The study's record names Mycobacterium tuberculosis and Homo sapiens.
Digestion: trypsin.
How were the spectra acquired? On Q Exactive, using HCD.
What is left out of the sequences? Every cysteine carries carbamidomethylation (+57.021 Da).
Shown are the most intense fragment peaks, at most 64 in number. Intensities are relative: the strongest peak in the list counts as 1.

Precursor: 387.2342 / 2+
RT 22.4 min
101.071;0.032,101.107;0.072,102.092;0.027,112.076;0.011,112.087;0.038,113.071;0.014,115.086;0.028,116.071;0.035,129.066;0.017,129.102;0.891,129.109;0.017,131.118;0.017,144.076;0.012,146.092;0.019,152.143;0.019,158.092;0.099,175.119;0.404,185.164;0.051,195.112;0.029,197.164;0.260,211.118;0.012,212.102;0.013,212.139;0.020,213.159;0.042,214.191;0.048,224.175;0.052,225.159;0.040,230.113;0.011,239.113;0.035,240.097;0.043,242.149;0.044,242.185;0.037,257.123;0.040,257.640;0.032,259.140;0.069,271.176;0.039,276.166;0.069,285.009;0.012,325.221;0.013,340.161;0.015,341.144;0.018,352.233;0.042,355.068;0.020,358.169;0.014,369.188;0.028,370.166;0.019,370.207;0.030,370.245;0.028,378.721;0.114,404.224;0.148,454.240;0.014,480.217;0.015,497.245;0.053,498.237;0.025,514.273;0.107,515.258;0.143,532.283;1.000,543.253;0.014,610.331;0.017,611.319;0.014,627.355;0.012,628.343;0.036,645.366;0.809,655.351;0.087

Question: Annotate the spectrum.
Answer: 101.071 (internal AG-CO), 101.107 (a1), 112.087 (imm R-NH3), 129.066 (internal AG), 158.092 (y1-NH3), 175.119 (y1), 212.102 (internal GAT-H2O), 212.139 (b5-H2O 2+), 214.191 (a2), 224.175 (b2-H2O), 225.159 (b2-NH3), 230.113 (internal GAT), 242.149 (internal LAG), 242.185 (b2), 257.640 (y6-H2O 2+), 352.233 (b4-H2O), 370.245 (b4), 378.721 (prec-NH3 2+), 404.224 (y4), 514.273 (y6-H2O), 515.258 (y6-NH3), 532.283 (y6), 627.355 (y7-H2O), 628.343 (y7-NH3), 645.366 (y7)

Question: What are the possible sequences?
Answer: KLAGATGR
Chance of being right: 0.85
Close rivals: KLAGAGTR (confidence 0.10)

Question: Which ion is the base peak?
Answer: m/z 532.283, ion y6, the last 6 residues (AGATGR), charge 1+.

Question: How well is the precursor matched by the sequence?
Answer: Theory gives m/z 387.2350; the error is then -2.2 ppm.

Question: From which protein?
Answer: Peroxisomal 2,4-dienoyl-CoA reductase [(3E)-enoyl-CoA-producing] (DECR2, Q9NUI1, Homo sapiens), residues 71 to 78.

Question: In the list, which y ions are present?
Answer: y1, y4, y6 and y7.